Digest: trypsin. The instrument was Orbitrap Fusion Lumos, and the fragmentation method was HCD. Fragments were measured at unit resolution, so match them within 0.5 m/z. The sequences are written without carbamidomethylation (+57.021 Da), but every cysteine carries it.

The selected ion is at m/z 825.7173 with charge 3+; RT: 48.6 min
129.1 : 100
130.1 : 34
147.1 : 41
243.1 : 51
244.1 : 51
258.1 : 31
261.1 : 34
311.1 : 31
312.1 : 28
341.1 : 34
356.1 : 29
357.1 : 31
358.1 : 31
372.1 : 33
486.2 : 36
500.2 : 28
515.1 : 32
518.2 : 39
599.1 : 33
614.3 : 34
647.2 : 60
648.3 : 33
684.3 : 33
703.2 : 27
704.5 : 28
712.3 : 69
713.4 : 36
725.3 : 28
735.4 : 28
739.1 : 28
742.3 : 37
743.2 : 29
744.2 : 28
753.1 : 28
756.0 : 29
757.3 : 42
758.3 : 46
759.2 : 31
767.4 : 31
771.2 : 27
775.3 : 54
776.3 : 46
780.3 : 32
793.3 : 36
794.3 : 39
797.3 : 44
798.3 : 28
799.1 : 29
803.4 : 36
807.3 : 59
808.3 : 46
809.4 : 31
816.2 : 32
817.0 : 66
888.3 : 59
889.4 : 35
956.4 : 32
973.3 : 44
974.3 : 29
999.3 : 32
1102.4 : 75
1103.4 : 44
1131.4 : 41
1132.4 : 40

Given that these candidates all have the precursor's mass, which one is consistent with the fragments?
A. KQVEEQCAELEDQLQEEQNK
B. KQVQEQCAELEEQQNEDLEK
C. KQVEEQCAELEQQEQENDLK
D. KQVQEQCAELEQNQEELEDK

Choice A, KQVEEQCAELEDQLQEEQNK. Matching b and y ions: 16 for A, 5 for B, 10 for C and 6 for D.

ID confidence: 99%
Interpreted peaks: y(1) (147.1); y(2) (261.1); y(4) (518.2); y(5) (647.2); y(6) (775.3); y(7) (888.3); y(9) (1131.4); b(3) (356.1); b(6) (742.3); b(8) (973.3); b(9) (1102.4); b(13)++ (794.3); y(4)-H2O (500.2); b(6)-NH3 (725.3); b(2)++ or y(1)-H2O (129.1); y(2)-H2O or b(4)++ (243.1); y(5) M+1 (648.3); y(7) M+1 (889.4); b(8) M+1 (974.3); b(9) M+1 (1103.4)